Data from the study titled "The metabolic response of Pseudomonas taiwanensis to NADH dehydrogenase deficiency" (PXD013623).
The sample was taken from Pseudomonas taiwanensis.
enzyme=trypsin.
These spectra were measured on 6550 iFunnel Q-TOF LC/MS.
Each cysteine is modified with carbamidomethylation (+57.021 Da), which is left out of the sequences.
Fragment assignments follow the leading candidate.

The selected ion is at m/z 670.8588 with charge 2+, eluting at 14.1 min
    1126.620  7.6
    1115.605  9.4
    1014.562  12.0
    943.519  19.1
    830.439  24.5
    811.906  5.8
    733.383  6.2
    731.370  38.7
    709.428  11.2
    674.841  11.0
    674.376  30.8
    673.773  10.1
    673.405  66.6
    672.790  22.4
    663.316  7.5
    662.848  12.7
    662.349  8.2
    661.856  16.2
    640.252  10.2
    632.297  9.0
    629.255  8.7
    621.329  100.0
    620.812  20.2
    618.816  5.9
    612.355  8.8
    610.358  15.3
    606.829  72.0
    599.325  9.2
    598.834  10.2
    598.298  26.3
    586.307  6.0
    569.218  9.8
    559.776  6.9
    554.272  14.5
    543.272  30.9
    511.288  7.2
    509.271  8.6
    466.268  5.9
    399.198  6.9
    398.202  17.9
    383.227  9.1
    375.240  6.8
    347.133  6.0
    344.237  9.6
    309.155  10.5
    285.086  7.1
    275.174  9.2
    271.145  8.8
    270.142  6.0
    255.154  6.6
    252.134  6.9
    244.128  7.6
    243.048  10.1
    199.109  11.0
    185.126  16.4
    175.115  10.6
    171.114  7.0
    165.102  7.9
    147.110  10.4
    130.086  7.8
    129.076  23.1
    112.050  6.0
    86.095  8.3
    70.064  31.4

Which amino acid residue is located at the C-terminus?
Lysine (K)

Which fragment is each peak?
  147.110 y1 +K
  632.297 y5
  731.370 y6 +V
  830.439 y7 +V
  943.519 y8 +L
  1014.562 y9 +A
  1115.605 y10 +T
  606.829 y11(2+) +P
  398.202 b5
  511.288 b6 +L
  610.358 b7 +V
  709.428 b8 +V
  130.086 y1-NH3
  244.128 y2-NH3
  309.155 b4-H2O
  661.856 prec-H2O(2+)
  662.349 prec-NH3(2+)
  383.227 internal PTAL
  70.064 imm(P)
  86.095 imm(L/I)
  662.848 prec-NH3(2+)+i

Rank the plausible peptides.
#1 GAPTALVVNQENK	0.99